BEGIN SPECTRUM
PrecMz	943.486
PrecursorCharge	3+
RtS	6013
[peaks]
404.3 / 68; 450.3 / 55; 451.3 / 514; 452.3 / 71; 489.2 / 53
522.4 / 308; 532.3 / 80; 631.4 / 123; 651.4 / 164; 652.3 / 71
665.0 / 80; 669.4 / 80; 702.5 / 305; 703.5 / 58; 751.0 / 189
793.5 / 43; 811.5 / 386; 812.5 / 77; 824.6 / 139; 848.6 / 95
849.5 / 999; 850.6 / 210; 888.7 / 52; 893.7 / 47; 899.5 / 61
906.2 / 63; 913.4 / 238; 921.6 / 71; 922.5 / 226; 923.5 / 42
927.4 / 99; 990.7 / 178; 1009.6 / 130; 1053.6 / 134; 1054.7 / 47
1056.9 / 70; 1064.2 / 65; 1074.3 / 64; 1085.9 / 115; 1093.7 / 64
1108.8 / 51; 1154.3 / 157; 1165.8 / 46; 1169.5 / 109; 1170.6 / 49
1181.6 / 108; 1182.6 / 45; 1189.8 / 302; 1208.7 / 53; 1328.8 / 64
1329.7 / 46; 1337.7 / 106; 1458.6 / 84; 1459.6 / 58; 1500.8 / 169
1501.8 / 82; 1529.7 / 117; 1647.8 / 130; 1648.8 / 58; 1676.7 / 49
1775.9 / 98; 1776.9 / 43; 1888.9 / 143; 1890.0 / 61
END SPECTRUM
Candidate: (tmtpro)-VQVAFPFDEYFQIEC(cam)EAK(tmtpro)
Probability correct: 99%
Modifications: a TMTpro tag on the N-terminus, carbamidomethylation on C15 and a TMTpro tag on K18
Elemental formula: C119[13C]14H196N24[15N]4O37S
Monoisotopic mass: 2827.4388 Da
Cleavages seen: 16 of 17
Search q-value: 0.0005
Protein's organism: Homo sapiens
Neutral mass: 2827.436 Da
Peaks accounted for: y1 +K(tmtpro) 451.3 | y2 +A 522.4 | y3 +E 651.4 | y4 +C(cam) 811.5 | y6 +IE 1053.6 | y7 +Q 1181.6 | y8 +F 1328.8 | y8++ 665.0 | y13++ 990.7 | y14++ +F 1064.2 | b1 +(tmtpro)-V 404.3 | b2 +Q 532.3 | b3 +V 631.4 | b4 +A 702.5 | b5 +F 849.5 | b7 +PF 1093.7 | b8 +D 1208.7 | b9 +E 1337.7 | b9++ 669.4 | b10 +Y 1500.8 | b10++ 751.0 | b11 +F 1647.8 | b11++ 824.6 | b12 +Q 1775.9 | b12++ 888.7 | b13 +I 1888.9 | b14++ +E 1009.6 | b16++ +C(cam)E 1154.3 | b17++ +A 1189.8 | y4-H2O 793.5 | y5-H2O 922.5 | y1 isotope 452.3 | y3 isotope 652.3 | b4 isotope 703.5 | y4 isotope 812.5 | b5 isotope 850.6 | y6 isotope 1054.7 | y7 isotope 1182.6 | y8 isotope 1329.7 | b10 isotope 1501.8 | b11 isotope 1648.8 | b12 isotope 1776.9 | b13 isotope 1890.0

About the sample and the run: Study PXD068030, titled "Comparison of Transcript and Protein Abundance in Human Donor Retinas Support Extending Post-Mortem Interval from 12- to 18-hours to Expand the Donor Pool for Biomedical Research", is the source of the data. Species of origin: Homo sapiens. Recorded for this sample: material: retina (macular punch inferior to fovea); mixed in multiplex: post-mortem interval 12 h and 18 h, 7 donors; fraction: high pH fraction 30% acetonitrile. Digestion: trypsin. MS/MS on Orbitrap Eclipse, fragmentation by CID. Fragment m/z values are accurate only to about 0.5.